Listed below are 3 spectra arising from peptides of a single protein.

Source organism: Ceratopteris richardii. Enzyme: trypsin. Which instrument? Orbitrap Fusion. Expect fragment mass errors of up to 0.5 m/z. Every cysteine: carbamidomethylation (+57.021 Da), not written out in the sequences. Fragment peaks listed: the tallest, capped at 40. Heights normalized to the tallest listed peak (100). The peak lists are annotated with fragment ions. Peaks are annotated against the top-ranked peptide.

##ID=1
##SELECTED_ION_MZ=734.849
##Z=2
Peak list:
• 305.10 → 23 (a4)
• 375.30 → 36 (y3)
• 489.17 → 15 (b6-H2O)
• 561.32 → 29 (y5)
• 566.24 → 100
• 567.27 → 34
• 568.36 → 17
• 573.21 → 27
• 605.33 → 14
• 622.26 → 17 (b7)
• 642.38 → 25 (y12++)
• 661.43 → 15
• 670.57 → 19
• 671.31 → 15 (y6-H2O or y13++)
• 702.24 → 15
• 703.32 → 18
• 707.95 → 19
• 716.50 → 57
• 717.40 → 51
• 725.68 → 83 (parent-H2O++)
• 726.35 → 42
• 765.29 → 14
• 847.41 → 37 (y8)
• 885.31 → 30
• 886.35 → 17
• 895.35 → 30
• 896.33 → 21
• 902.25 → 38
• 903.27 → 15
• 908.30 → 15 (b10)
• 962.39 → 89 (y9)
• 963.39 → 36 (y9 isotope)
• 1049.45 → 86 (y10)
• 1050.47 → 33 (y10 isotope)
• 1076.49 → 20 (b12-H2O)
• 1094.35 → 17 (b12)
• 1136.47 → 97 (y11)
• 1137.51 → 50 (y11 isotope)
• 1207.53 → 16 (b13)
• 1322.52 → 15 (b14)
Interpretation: AGGFSSDGTQSVLDK
Match confidence: 0.99

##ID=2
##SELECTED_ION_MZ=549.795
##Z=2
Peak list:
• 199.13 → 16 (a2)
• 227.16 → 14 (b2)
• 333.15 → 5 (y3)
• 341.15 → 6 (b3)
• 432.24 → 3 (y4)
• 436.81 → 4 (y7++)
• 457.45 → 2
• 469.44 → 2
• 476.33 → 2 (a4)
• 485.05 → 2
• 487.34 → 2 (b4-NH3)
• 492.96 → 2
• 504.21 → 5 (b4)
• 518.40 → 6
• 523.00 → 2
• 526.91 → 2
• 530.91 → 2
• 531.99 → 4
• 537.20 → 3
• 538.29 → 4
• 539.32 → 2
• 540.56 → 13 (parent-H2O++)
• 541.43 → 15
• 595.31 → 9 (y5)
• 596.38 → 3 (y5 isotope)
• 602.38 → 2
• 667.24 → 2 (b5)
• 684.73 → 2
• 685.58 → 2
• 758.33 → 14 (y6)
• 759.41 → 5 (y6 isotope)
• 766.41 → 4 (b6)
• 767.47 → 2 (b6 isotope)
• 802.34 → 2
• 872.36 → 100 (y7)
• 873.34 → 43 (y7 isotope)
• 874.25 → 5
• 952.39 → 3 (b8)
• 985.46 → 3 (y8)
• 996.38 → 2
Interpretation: LINYYVGEK
Match confidence: 0.99

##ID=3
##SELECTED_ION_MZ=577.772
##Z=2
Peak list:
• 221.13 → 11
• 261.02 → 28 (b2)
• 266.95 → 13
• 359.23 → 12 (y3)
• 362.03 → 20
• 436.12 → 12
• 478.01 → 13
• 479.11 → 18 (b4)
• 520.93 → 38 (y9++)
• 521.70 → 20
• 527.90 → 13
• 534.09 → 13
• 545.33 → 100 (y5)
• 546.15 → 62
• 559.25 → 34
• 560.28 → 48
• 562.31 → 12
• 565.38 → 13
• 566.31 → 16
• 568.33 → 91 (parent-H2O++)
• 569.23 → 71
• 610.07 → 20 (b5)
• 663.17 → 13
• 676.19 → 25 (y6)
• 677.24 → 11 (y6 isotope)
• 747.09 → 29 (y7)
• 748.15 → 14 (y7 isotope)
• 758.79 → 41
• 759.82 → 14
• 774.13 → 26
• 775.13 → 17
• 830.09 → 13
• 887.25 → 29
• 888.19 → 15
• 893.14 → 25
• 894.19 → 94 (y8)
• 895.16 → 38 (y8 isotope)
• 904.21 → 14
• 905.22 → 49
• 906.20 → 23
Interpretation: LM[Oxidation]M[Oxidation]AMGEALR
Match confidence: 0.98

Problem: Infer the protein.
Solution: Sedoheptulose-1,7-bisphosphatase, chloroplastic (KP509_06G067900, A0A8T2ULA7).

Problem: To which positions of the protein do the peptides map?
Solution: LMMAMGEALR (97-106), LINYYVGEK (276-284), AGGFSSDGTQSVLDK (336-350).

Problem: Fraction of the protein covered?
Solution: 34 of 391 amino acid residues (9%).